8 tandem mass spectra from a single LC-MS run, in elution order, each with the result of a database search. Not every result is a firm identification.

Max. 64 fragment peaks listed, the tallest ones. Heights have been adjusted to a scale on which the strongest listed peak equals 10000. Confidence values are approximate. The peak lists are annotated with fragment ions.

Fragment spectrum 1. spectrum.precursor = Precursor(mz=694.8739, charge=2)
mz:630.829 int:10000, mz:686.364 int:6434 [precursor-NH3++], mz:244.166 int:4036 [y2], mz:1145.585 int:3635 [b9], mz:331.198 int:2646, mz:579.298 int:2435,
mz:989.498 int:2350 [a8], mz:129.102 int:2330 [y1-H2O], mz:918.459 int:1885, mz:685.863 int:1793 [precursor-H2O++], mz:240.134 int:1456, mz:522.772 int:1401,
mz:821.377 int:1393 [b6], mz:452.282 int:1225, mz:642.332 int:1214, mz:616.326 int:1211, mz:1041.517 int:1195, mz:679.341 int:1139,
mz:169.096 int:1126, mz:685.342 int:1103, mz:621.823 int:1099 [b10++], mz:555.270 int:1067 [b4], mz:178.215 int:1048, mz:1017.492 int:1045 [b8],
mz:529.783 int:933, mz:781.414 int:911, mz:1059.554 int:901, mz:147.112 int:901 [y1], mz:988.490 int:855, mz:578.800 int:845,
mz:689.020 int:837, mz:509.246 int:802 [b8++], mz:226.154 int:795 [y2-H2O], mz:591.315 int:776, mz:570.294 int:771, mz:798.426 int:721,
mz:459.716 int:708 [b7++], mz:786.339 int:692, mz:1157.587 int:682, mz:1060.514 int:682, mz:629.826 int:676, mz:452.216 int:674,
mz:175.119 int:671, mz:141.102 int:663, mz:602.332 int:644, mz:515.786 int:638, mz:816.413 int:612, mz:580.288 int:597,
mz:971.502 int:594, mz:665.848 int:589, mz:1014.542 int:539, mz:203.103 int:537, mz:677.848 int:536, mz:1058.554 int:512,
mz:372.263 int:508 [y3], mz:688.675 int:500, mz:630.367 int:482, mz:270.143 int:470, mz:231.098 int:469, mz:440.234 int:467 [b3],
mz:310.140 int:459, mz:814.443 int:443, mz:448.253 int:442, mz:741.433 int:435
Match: RPWDHEPVKPK
ID confidence: 99%
Error: -2.0 ppm

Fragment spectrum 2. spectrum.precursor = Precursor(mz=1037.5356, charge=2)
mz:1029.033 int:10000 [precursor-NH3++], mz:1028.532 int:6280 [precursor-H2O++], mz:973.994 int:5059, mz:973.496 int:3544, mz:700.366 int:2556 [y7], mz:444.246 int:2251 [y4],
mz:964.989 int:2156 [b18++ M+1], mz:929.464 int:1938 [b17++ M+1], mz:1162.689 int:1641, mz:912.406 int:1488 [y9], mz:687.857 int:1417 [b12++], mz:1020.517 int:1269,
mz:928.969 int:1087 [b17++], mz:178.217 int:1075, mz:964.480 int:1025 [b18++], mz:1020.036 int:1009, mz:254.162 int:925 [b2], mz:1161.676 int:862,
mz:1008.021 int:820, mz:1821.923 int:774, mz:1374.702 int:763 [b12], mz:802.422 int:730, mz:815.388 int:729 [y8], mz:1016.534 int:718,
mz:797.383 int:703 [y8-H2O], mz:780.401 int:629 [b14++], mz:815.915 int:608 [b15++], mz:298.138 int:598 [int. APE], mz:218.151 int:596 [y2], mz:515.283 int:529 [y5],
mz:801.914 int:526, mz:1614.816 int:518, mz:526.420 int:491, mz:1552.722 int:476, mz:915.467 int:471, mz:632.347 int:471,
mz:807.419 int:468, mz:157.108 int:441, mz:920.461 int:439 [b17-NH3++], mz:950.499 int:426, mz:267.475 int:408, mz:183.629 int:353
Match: RPLRPQVVTDD(-h2o)DGQAPEAK
ID confidence: 30%
Lower-ranked matches: RPLRPQVVTDDD(-h2o)GQAPEAK, probability 5%

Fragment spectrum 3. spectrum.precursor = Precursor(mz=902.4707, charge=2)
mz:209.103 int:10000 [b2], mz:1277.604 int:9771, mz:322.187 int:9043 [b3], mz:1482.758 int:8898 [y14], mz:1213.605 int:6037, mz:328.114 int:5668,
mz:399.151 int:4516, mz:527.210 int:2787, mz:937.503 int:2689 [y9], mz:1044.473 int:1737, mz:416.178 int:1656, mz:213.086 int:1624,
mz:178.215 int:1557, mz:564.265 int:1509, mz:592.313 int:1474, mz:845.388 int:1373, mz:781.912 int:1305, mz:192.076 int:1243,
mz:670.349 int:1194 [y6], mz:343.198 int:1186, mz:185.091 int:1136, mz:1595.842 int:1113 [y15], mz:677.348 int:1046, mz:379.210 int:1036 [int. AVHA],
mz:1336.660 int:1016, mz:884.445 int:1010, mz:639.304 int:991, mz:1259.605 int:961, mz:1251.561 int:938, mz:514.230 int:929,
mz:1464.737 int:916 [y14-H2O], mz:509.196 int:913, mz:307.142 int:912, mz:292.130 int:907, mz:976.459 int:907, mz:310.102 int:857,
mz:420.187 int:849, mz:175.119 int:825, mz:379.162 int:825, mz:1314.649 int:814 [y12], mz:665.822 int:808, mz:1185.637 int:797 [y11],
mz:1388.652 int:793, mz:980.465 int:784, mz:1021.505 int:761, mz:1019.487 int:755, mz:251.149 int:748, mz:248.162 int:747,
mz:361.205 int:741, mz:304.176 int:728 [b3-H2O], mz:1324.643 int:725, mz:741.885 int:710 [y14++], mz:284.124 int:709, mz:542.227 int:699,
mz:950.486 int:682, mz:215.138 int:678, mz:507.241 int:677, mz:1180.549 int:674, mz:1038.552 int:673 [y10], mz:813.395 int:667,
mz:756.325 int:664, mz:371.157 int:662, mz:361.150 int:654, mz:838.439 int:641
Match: AHLPAEFTPAVHASLDK
ID confidence: 90%
Error: -2.6 ppm; Cleavage: one end was not made by the enzyme

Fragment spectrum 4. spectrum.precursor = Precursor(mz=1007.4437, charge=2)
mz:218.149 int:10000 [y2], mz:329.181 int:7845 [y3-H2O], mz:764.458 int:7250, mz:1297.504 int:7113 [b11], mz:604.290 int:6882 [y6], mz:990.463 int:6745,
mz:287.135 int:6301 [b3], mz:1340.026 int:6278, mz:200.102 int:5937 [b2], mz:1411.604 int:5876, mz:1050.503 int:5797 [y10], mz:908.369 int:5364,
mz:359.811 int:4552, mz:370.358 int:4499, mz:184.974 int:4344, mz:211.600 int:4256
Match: AQSFDYDHDAFLGAEEAK
ID confidence: 90%
Error: -1.2 ppm; Cleavage: one end was not made by the enzyme

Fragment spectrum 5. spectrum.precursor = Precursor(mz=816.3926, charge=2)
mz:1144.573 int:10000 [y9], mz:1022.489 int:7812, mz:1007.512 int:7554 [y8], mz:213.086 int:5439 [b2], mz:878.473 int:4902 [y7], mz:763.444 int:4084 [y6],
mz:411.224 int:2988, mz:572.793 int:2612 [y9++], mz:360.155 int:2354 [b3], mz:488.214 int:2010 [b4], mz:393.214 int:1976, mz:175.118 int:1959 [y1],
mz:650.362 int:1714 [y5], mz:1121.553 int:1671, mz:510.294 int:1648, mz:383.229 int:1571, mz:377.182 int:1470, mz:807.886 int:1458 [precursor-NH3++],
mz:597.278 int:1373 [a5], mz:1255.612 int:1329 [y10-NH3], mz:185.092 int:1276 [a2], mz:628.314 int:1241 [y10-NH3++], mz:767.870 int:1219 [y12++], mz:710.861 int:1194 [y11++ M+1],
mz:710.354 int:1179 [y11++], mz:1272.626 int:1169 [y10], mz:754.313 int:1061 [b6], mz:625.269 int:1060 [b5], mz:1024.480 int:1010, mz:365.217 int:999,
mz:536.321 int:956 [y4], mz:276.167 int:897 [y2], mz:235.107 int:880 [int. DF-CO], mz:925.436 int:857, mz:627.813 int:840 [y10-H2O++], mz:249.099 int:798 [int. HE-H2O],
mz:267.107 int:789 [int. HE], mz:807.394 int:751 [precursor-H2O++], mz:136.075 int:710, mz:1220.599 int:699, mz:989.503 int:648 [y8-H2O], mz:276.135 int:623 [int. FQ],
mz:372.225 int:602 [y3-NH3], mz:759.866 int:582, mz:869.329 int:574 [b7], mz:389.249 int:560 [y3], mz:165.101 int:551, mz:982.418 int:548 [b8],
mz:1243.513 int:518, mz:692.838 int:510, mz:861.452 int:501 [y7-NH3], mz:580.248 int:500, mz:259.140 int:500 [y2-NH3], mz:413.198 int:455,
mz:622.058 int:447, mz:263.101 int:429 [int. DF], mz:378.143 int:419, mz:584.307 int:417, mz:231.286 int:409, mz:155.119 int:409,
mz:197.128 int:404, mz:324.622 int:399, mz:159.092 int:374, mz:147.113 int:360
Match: PDFQHEDLNFLTR
ID confidence: 99%
Error: -2.0 ppm; Cleavage: one end was not made by the enzyme

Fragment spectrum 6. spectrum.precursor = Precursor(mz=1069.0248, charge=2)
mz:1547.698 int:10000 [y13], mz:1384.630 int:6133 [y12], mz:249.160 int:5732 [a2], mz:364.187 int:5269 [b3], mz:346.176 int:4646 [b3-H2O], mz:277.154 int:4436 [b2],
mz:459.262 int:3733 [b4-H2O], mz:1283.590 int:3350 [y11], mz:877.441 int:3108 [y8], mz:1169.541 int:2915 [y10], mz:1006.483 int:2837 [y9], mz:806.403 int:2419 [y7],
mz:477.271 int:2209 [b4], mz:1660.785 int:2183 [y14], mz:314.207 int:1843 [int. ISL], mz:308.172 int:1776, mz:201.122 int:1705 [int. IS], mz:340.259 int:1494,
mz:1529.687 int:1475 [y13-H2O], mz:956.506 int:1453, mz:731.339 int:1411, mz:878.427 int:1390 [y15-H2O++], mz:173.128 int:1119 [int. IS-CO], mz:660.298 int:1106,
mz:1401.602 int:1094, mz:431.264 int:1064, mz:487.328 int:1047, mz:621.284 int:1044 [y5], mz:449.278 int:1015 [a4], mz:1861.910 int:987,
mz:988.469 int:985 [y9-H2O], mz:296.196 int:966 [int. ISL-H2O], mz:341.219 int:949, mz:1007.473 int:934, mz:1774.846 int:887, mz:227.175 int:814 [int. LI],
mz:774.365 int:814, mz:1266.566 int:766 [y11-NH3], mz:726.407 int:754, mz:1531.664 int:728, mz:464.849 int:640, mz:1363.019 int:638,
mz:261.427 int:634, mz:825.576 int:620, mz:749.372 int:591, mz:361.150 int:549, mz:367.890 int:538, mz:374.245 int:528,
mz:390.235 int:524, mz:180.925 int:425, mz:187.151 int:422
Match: YISLIYTNYEAGKD(-h2o)DYVK
ID confidence: 45%
Lower-ranked matches: YISLIYTNYEAGKDD(-h2o)YVK, probability 45%

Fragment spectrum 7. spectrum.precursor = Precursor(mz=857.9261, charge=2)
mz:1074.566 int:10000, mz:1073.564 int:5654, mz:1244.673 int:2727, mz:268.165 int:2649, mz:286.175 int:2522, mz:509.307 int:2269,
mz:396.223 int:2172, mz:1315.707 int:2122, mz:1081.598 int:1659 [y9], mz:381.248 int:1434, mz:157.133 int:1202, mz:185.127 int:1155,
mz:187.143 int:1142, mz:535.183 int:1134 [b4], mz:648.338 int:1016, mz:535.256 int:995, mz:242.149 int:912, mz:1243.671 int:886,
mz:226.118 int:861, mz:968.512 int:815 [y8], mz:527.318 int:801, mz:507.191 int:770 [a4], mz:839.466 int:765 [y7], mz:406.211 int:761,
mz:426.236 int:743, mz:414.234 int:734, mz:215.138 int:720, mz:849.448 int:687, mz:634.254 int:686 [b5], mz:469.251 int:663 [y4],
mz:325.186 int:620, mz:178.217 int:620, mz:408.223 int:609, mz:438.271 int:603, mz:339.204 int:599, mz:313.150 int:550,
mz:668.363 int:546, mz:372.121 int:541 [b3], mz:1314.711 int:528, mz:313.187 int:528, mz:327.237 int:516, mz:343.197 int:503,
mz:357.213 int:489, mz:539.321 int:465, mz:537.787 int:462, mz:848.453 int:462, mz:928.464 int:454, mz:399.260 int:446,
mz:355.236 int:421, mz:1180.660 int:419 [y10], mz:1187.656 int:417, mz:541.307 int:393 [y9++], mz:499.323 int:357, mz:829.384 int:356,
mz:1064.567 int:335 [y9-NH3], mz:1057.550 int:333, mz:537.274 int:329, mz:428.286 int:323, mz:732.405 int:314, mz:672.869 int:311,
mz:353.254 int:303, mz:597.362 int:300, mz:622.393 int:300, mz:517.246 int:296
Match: C(pyrocam)LDYVLEELKHNAK
ID confidence: 40%

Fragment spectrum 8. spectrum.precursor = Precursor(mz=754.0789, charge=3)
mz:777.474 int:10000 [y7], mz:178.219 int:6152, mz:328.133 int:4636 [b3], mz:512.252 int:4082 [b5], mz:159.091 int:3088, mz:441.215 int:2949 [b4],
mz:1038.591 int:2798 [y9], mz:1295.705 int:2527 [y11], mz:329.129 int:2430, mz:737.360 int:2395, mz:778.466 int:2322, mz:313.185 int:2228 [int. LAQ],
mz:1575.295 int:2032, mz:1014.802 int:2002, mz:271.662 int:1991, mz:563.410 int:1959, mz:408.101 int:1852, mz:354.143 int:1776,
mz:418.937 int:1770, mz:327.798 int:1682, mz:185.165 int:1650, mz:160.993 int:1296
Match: C(pyrocam)IALAQLLVEQNFPAIAIHR
ID confidence: 40%

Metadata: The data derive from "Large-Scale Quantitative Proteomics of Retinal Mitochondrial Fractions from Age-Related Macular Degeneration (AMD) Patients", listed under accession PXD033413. Material from Homo sapiens was analysed. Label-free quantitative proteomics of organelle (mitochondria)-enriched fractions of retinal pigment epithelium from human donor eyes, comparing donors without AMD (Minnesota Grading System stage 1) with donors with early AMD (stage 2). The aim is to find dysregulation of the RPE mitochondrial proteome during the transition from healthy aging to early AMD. Experimental condition: material: retinal pigment epithelium, organelle-enriched fraction; clinical group: no AMD (Minnesota Grading System stage 1). Protein cleavage by trypsin. The instrument in this experiment was Orbitrap Fusion Lumos.